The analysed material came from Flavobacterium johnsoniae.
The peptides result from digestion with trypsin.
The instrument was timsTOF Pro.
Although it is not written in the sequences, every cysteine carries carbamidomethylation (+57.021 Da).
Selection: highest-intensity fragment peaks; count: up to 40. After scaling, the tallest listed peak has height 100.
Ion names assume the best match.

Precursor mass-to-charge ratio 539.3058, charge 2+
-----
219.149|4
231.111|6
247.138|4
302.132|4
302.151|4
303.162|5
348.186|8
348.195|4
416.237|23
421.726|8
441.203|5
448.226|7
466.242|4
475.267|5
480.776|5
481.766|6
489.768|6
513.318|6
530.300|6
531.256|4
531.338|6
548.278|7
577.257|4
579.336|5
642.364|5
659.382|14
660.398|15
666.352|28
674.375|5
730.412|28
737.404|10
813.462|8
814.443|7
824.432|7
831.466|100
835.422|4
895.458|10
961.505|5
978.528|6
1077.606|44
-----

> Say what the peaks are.
mz,ion
659.382,y5
730.412,y6
831.466,y7
416.237,y7++
978.528,y8
489.768,y8++
348.195,b3
548.278,b5
513.318,y4-NH3
642.364,y5-NH3
813.462,y7-H2O
814.443,y7-NH3
961.505,y8-NH3
480.776,y8-H2O++
219.149,a2
530.300,parent-H2O++
1077.606,parent
302.132,internal-TAE

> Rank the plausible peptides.
VFTAEQVKR
Chance of being right: 99%

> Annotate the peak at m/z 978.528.
The signal at m/z 978.528 corresponds to y8, namely the last 8 residues (FTAEQVKR), charge 1+.

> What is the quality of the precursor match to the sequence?
Calculated m/z 539.3062 implies an error of -0.7 ppm.

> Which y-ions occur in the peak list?
y5, y6, y7 and y8.

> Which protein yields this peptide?
Peptidase M1 membrane alanine aminopeptidase domain-containing protein (SAMN05444388_101130, A0A1M5FVS1), residues 271 to 279.